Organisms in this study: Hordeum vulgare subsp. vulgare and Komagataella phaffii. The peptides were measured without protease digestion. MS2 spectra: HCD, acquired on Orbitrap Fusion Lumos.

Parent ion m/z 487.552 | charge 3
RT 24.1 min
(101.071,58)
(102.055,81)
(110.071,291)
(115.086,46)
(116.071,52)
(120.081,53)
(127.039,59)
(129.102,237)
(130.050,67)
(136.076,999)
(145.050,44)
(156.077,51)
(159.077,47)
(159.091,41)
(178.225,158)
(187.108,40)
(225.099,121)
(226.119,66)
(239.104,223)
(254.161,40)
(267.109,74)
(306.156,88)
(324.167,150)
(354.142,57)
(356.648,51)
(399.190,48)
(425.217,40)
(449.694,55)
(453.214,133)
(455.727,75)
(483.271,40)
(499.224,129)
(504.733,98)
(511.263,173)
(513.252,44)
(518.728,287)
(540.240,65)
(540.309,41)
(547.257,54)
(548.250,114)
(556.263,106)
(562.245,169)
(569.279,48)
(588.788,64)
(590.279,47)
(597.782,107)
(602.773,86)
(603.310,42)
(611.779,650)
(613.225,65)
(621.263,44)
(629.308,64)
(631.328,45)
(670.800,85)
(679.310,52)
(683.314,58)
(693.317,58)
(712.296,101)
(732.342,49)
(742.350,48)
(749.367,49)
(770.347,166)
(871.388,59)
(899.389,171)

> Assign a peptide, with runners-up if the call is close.
VSHESGDERPQYG (near certain)

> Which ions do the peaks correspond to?
y(2) (239.104), y(6) (749.367), y(9)++ (504.733), b(2) (187.108), b(3) (324.167), b(4) (453.214), b(5) (540.240), b(7) (712.296), b(7)++ (356.648), b(9)++ (499.224), b(11)++ (611.779), b(12)++ (693.317), y(6)-NH3 (732.342), b(3)-H2O (306.156), b(11)-H2O++ (602.773), a(4) (425.217), int(SH) (225.099), int(PQ) (226.119), int(RP) (254.161), int(HE) (267.109), int(SHE) (354.142), int(ERPQ) (511.263), imm(Q) (101.071), imm(E) (102.055), imm(H) (110.071), imm(Y) (136.076)

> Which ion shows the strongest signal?
m/z 136.076: imm(Y), the immonium ion of tyrosine.